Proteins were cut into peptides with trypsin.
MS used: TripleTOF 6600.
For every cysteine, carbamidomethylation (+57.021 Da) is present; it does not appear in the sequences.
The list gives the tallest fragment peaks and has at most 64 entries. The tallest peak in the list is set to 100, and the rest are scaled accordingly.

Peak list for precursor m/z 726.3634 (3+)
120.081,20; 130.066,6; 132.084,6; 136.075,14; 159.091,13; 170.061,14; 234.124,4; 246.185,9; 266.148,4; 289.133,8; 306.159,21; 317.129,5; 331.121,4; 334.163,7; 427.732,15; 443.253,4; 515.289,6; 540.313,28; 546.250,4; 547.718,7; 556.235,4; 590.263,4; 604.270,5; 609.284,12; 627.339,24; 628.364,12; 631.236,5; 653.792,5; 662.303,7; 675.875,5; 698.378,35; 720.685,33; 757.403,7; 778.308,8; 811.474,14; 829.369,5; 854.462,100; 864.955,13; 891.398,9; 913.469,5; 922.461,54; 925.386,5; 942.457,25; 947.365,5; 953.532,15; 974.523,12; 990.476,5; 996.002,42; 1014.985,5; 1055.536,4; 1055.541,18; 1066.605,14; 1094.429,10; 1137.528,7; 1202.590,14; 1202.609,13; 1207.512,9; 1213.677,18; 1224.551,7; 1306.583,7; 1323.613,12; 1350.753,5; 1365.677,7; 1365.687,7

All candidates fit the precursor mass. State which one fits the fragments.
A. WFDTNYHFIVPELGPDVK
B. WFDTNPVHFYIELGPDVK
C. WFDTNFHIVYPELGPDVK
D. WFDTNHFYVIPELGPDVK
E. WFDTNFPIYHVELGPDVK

A

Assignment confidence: 0.99
Identified fragments: 120.081 F immonium, 136.075 Y immonium, 159.091 W immonium, 246.185 y2, 306.159 a2, 427.732 y8^2, 515.289 y5, 547.718 b8-NH3^2, 556.235 b8^2, 604.270 b9-NH3^2, 609.284 int. PELGPD, 628.364 y6, 653.792 b10-NH3^2, 662.303 b10^2, 675.875 y12^2, 720.685 prec-NH3^3, 757.403 y7, 854.462 y8, 864.955 y15^2, 913.469 y16-H2O^2, 922.461 y16^2, 947.365 b7-NH3, 953.532 y9, 996.002 y17^2, 1066.605 y10, 1094.429 b8-NH3, 1207.512 b9-NH3, 1213.677 y11, 1224.551 b9, 1306.583 b10-NH3, 1323.613 b10, 1350.753 y12